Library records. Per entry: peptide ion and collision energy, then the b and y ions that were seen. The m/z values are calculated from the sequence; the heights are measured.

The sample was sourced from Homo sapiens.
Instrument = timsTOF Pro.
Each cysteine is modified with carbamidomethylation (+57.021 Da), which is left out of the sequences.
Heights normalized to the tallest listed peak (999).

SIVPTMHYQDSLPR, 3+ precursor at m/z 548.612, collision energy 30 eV
mz=472.288, i=366, id=y4
mz=508.251, i=999, id=y8^2+
mz=587.315, i=457, id=y5
mz=624.296, i=434, id=y10^2+
mz=672.822, i=303, id=y11^2+
mz=715.373, i=475, id=y6
mz=722.356, i=330, id=y12^2+
mz=878.437, i=588, id=y7
mz=1015.496, i=276, id=y8
mz=1247.584, i=402, id=y10

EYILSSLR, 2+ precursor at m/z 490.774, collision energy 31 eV
mz=293.113, i=242, id=b2
mz=375.235, i=284, id=y3
mz=406.197, i=236, id=b3
mz=462.267, i=527, id=y4
mz=575.351, i=685, id=y5
mz=688.435, i=999, id=y6
mz=851.499, i=213, id=y7

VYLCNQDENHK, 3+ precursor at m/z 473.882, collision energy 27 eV
mz=263.139, i=486, id=b2
mz=284.172, i=364, id=y2
mz=398.215, i=635, id=y3
mz=522.712, i=688, id=y8^2+
mz=527.257, i=513, id=y4
mz=579.254, i=682, id=y9^2+
mz=642.284, i=742, id=y5
mz=660.786, i=972, id=y10^2+
mz=770.343, i=688, id=y6
mz=884.386, i=999, id=y7
mz=1044.416, i=351, id=y8
mz=1157.500, i=479, id=y9

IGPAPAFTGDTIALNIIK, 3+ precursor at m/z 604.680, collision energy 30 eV
mz=373.281, i=763, id=y3
mz=487.324, i=528, id=y4
mz=600.408, i=442, id=y5
mz=654.361, i=157, id=b7
mz=671.445, i=599, id=y6
mz=737.419, i=999, id=y14^2+
mz=784.529, i=657, id=y7
mz=885.577, i=293, id=y8
mz=1000.604, i=450, id=y9
mz=1028.505, i=385, id=b11
mz=1057.625, i=699, id=y10

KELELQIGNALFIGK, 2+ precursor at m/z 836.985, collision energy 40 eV
mz=317.218, i=999, id=y3
mz=464.287, i=542, id=y4
mz=500.271, i=828, id=b4
mz=577.371, i=820, id=y5
mz=613.356, i=435, id=b5
mz=648.408, i=635, id=y6
mz=741.414, i=250, id=b6
mz=819.472, i=421, id=y8
mz=854.498, i=720, id=b7
mz=911.520, i=906, id=b8
mz=932.556, i=585, id=y9
mz=1025.563, i=414, id=b9
mz=1096.600, i=428, id=b10
mz=1173.699, i=771, id=y11
mz=1209.684, i=492, id=b11
mz=1302.742, i=71, id=y12
mz=1356.752, i=435, id=b12

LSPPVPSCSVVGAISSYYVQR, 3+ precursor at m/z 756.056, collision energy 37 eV
mz=303.178, i=781, id=y2
mz=565.309, i=756, id=y4
mz=728.373, i=999, id=y5
mz=815.405, i=445, id=y6
mz=838.409, i=655, id=y15^2+
mz=902.437, i=823, id=y7
mz=925.445, i=798, id=b9
mz=1015.521, i=974, id=y8
mz=1024.513, i=487, id=b10
mz=1086.558, i=353, id=y9
mz=1143.579, i=302, id=y10

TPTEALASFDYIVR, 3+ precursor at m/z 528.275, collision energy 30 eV
mz=274.187, i=579, id=y2
mz=387.271, i=480, id=y3
mz=429.198, i=999, id=b4
mz=550.335, i=500, id=y4
mz=613.319, i=286, id=b6
mz=665.362, i=539, id=y5
mz=684.356, i=480, id=b7
mz=899.462, i=386, id=y7

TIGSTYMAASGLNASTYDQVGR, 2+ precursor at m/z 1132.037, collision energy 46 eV
mz=623.304, i=225, id=b6
mz=825.381, i=999, id=b8
mz=838.405, i=588, id=y7
mz=925.437, i=901, id=y8
mz=996.474, i=362, id=y9
mz=1110.517, i=979, id=y10
mz=1280.623, i=529, id=y12
mz=1438.692, i=235, id=y14

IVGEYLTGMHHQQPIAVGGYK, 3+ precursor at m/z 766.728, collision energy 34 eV
mz=213.160, i=848, id=b2
mz=270.181, i=473, id=b3
mz=310.176, i=489, id=y2
mz=399.224, i=479, id=b4
mz=424.219, i=245, id=y4
mz=523.287, i=370, id=y5
mz=562.287, i=395, id=b5
mz=594.325, i=432, id=y6
mz=599.322, i=656, id=y11^2+
mz=667.852, i=999, id=y12^2+
mz=675.371, i=302, id=b6
mz=707.409, i=406, id=y7
mz=761.883, i=536, id=y14^2+
mz=796.388, i=421, id=b14^2+
mz=804.461, i=406, id=y8
mz=812.407, i=739, id=y15^2+
mz=868.949, i=926, id=y16^2+
mz=888.448, i=312, id=b16^2+
mz=932.520, i=297, id=y9
mz=937.983, i=572, id=b17^2+
mz=950.480, i=546, id=y17^2+
mz=1015.002, i=448, id=y18^2+
mz=1043.512, i=952, id=y19^2+
mz=1060.579, i=114, id=y10
mz=1093.047, i=411, id=y20^2+
mz=1101.540, i=130, id=b10
mz=1197.637, i=411, id=y11
mz=1238.599, i=229, id=b11
mz=1465.737, i=135, id=y13